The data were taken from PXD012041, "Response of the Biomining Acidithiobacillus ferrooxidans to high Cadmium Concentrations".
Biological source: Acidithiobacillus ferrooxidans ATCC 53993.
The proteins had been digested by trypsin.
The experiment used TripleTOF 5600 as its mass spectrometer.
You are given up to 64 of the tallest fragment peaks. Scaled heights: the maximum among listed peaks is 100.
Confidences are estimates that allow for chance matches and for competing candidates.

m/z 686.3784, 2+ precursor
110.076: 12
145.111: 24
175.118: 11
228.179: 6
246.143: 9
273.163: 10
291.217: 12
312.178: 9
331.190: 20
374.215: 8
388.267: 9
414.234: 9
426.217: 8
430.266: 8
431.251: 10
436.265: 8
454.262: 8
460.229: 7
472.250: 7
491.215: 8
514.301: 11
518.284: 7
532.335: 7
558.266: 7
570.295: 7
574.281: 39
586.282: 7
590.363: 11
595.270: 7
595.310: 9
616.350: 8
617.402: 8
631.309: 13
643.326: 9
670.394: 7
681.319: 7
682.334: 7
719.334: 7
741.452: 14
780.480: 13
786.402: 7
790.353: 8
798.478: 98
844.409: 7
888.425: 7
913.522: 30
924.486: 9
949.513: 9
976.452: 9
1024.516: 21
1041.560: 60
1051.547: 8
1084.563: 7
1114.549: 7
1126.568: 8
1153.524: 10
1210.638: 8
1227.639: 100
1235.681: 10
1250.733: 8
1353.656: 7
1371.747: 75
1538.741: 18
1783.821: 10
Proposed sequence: [+144.1021]-WQDGPLTLAAR
Certainty: 0.99
Other possibilities: none in contention
Mods: an iTRAQ 4-plex tag on the N-terminus; Precursor mass error: -0.4 ppm; Intensity explained: 44%; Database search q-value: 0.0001; Species: Acidithiobacillus ferrooxidans; Order not fixed by the main ion series: P5-A10
Marked peaks:
* 145.111 = intact tag
* 175.118 = y1
* 331.190 = b1
* 431.251 = a2
* 514.301 = y5-NH3
* 574.281 = b3
* 741.452 = y7
* 780.480 = y8-H2O
* 798.478 = y8
* 913.522 = y9
* 924.486 = b7-H2O
* 1041.560 = y10
* 1371.747 = precursor